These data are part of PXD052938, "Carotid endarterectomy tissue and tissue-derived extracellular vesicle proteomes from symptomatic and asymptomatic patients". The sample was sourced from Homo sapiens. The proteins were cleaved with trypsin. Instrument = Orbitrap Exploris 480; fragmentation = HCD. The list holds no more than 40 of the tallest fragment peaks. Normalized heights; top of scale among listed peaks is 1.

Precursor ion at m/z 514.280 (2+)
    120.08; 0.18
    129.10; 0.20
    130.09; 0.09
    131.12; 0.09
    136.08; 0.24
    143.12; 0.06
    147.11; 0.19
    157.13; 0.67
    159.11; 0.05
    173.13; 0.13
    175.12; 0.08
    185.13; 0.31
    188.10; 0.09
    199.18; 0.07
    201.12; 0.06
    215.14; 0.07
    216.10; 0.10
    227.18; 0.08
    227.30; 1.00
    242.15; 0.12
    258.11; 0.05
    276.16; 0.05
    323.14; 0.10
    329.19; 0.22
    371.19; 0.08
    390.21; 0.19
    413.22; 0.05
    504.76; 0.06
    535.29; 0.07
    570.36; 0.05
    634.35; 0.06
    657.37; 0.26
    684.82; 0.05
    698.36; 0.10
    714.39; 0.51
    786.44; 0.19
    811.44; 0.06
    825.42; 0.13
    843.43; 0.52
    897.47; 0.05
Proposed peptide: ALEGPGLSQR [confident]
Modified residues: none | Chemical formula: C43H74N14O15 | Theoretical neutral mass: 1026.5458 Da | Matched intensity: 51% | Bond coverage: 5 of 9 | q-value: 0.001 | Species: Homo sapiens | Observed mass: 1026.545 Da | Termini: one end was not made by the enzyme
Marked peaks: y(1) 175.12, y(3) 390.21, y(6) 657.37, y(6)++ 329.19, y(7) 714.39, y(8) 843.43, b(2) 185.13, b(4) 371.19, y(8)-H2O 825.42, y(8)-H2O++ 413.22, a(2) 157.13, internal-LS-CO 173.13, internal-SQ-CO 188.10, internal-LS 201.12, internal-SQ 216.10